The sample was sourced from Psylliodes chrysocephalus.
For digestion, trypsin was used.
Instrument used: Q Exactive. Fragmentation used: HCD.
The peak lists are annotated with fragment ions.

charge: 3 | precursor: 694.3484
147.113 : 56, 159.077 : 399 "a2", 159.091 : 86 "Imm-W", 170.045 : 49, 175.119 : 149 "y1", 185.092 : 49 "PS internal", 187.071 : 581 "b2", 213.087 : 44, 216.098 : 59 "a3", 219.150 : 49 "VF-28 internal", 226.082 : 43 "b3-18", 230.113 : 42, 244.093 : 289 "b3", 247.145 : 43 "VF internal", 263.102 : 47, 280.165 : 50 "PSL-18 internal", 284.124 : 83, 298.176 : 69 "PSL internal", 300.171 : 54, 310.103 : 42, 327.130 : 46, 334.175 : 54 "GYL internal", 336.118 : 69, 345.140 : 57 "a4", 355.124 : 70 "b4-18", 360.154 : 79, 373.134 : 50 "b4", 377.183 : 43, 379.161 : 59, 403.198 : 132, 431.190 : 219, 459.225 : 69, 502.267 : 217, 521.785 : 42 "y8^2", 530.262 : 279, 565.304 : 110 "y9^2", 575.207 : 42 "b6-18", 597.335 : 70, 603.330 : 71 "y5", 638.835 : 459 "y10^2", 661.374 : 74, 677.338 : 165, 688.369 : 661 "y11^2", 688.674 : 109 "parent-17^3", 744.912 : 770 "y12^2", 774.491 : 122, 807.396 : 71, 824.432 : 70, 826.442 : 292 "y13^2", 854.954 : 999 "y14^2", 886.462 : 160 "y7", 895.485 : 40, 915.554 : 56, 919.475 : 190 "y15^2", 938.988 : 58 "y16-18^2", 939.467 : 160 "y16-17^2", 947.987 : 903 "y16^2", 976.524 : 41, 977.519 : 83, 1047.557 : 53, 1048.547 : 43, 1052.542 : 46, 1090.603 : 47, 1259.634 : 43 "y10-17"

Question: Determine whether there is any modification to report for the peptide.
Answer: The answer is no.

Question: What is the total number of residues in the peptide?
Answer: It contains 18 residues.

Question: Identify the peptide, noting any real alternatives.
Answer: GEGEGYLVFSRPWPSLMR
Chance of being right: 99%

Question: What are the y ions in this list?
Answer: y1, y5, y7, y8, y9, y10, y11, y12, y13, y14, y15 and y16.